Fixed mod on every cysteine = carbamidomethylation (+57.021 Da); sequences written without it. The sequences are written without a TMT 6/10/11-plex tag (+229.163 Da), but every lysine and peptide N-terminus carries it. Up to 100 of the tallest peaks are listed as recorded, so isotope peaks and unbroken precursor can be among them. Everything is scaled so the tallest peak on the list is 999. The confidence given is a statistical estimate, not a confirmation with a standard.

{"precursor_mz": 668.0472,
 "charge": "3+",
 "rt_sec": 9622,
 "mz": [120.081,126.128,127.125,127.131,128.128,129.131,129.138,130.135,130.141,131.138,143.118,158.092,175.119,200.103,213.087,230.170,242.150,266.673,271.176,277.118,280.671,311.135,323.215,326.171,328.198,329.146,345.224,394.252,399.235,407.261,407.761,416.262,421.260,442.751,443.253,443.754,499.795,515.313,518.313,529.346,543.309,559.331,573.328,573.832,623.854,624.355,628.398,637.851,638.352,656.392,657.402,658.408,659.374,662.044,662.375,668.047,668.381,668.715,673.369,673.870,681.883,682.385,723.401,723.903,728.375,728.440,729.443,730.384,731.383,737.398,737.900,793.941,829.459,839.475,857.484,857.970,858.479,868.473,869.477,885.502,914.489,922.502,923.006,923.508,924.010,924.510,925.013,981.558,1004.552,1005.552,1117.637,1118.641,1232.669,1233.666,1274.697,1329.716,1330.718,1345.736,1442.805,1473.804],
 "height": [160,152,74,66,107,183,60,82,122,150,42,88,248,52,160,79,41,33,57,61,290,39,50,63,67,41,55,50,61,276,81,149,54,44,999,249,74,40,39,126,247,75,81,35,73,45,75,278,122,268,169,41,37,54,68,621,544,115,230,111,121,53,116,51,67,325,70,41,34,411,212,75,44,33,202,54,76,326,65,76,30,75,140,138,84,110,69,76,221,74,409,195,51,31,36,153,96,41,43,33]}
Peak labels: 120.081 is Imm-F; 126.128 is tag reporter; 127.125 is tag reporter; 127.131 is tag reporter; 128.128 is tag reporter; 129.131 is tag reporter; 129.138 is tag reporter; 130.135 is tag reporter; 130.141 is tag reporter; 131.138 is tag reporter; 158.092 is y1-NH3; 175.119 is y1; 200.103 is internal-AQ; 213.087 is internal-PD; 230.170 is cleaved tag; 242.150 is internal-QI; 271.176 is y2-NH3; 277.118 is internal-FE; 280.671 is b3++; 311.135 is internal-EAQ-H2O; 326.171 is internal-LPD; 328.198 is y3-NH3; 329.146 is internal-EAQ; 345.224 is y3; 399.235 is y4-NH3; 416.262 is y4; 443.253 is b6++; 443.754 is b6++ M+1; 499.795 is b7++; 529.346 is y5; 543.309 is b3-NH3; 573.328 is b8++; 573.832 is b8++ M+1; 637.851 is b9++; 638.352 is b9++ M+1; 656.392 is b4-NH3; 662.044 is precursor-H2O+++; 662.375 is precursor-H2O+++ M+1; 668.047 is precursor+++; 668.381 is precursor+++ M+1; 668.715 is precursor+++ M+2; 673.369 is b10++; 673.870 is b10++ M+1; 728.440 is y7; 729.443 is y7 M+1; 737.398 is b11++; 737.900 is b11++ M+1; 793.941 is b12++; 829.459 is b13++; 839.475 is y8-H2O; 857.484 is y8; 857.970 is b14++; 858.479 is b14++ M+1; 868.473 is b6-NH3; 869.477 is b6-NH3 M+1; 885.502 is b6; 981.558 is b7-NH3; 1004.552 is y9; 1005.552 is y9 M+1; 1117.637 is y10; 1118.641 is y10 M+1; 1232.669 is y11; 1233.666 is y11 M+1; 1274.697 is b9; 1329.716 is y12; 1330.718 is y12 M+1; 1345.736 is b10; 1442.805 is y13
Assignment: SSRLPDIFEAQIAGLR (confidence 0.99)
Modifications: only the fixed ones
Elemental formula: C86[13C]4H149N24[15N]O26
Matched intensity: 81%
Bond coverage: 13 of 15
Source protein: Keratin, type II cytoskeletal 7 (KRT7, P08729)
Protein positions: 134-149
Order not shown by the fragments: S1-R3

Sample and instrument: Sample: Homo sapiens. Sample conditions: material: lung tissue; clinical group: never-smoker lung adenocarcinoma without EGFR or ALK alteration; extract: tryptic peptides, high-pH reversed-phase fraction, global proteome; fraction: 7. Proteolytic enzyme: trypsin. Fragmentation: HCD; instrument: Q Exactive.